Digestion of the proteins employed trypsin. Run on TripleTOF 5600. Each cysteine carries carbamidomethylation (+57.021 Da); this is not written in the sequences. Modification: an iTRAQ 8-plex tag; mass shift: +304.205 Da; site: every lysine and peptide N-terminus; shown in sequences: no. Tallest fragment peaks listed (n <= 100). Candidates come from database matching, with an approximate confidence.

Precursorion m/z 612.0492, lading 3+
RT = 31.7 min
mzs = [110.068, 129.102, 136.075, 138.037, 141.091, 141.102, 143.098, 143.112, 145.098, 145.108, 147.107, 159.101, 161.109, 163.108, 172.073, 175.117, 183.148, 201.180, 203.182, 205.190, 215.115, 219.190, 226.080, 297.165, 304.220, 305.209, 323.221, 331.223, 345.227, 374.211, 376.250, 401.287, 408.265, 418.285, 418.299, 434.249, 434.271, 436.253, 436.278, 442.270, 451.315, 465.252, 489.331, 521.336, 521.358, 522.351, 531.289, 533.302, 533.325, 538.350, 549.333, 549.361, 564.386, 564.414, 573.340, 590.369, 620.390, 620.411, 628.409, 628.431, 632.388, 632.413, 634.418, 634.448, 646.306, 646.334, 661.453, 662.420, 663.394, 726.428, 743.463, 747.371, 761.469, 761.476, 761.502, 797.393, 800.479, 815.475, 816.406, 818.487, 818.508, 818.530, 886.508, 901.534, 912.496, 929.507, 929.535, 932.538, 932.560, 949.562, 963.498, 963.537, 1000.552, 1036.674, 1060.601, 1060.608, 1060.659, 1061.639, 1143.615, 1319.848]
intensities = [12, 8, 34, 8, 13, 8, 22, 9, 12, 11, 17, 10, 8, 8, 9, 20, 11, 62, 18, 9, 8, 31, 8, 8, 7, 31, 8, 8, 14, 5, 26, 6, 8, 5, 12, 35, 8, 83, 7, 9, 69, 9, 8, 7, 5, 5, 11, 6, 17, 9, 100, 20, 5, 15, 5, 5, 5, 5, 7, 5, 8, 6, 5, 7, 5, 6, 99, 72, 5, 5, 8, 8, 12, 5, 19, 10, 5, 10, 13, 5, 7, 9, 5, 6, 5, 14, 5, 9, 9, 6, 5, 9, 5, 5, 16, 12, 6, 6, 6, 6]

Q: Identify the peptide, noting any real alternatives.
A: MIIVGNQLPLK 99%

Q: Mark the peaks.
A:
y1	451.32
y3	661.45
b1	436.25
b2	549.33
b3	662.42
b5	818.51
b6	932.56
b7	1060.61
a2	521.34
a3	634.42

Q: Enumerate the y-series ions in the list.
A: y1 and y3.

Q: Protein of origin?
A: alpha,alpha-trehalose-phosphate synthase (UDP-forming) (DS421_19g672170, A0A6B9VFY2), residues 61 to 71 (not unique: other genes encoding it, 2).

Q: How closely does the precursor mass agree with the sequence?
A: The m/z should be 612.0530 in theory, so the error is -6.2 ppm.